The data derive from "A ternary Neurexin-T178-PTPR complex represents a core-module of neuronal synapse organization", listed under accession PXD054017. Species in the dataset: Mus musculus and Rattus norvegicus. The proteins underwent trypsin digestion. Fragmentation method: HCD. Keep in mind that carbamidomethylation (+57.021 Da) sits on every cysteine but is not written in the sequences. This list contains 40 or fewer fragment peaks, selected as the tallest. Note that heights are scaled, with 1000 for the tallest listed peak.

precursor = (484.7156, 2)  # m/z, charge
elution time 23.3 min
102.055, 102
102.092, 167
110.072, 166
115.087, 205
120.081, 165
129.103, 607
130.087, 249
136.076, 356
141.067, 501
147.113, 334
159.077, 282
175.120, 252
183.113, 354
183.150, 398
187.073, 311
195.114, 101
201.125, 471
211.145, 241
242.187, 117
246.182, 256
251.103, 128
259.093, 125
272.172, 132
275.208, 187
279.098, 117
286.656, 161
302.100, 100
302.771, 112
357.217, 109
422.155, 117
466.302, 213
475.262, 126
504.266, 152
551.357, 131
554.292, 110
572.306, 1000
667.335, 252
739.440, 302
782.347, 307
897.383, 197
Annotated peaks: 147.113 (y1 +K); 246.182 (y2 +V); 504.266 (y4 +EQ(deam)); 667.335 (y5 +Y); 782.347 (y6 +D); 897.383 (y7 +D); 187.073 (b2 +AD); 302.100 (b3 +D); 129.103 (y1-18); 130.087 (y1-17); 357.217 (y3-18); 159.077 (a2); 422.155 (int(YEQ(deam))); 102.055 (immonium E); 136.076 (immonium Y)
Candidate: ADDYEQ(deam)VK
Probability correct: 95%
Mods: deamidation on Q6
Formula: C41H61N9O18
Theoretical neutral mass: 967.4135 Da
Precursor mass error: +3.3 ppm
Share of listed intensity explained: 38%
Cleavages seen: 6 of 7
Observed mass: 967.417 Da
Residues the ladder does not order: E5-Q6